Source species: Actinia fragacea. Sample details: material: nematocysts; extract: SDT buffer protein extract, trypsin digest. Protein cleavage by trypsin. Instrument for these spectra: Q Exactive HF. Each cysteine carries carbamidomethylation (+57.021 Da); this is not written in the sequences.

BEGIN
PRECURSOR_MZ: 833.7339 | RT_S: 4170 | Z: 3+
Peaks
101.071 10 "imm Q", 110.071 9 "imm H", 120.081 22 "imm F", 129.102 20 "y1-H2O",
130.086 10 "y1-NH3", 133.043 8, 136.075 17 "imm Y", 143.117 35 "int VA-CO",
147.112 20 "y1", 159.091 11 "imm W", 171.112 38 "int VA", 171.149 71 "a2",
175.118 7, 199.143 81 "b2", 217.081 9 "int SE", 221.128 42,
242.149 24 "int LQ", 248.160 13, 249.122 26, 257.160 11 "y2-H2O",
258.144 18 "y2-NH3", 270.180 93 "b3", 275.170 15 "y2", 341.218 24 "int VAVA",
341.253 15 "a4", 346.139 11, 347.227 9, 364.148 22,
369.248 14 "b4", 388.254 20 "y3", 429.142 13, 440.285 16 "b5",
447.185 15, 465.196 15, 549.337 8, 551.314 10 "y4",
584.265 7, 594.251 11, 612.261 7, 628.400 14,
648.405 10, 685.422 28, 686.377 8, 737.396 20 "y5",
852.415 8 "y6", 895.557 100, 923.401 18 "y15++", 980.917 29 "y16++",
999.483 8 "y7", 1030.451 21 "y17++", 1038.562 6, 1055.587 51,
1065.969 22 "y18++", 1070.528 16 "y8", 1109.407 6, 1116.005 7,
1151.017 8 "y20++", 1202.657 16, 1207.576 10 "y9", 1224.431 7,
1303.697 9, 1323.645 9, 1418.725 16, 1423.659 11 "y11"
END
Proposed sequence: VVAVAVDGSDYSEHAFDWYLQK - 99%
Precursor error: +1.8 ppm
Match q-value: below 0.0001
Protein match: Uncharacterized protein LOC116290039 (LOC116290039, A0A6P8H8X8)
Position in protein: 9-30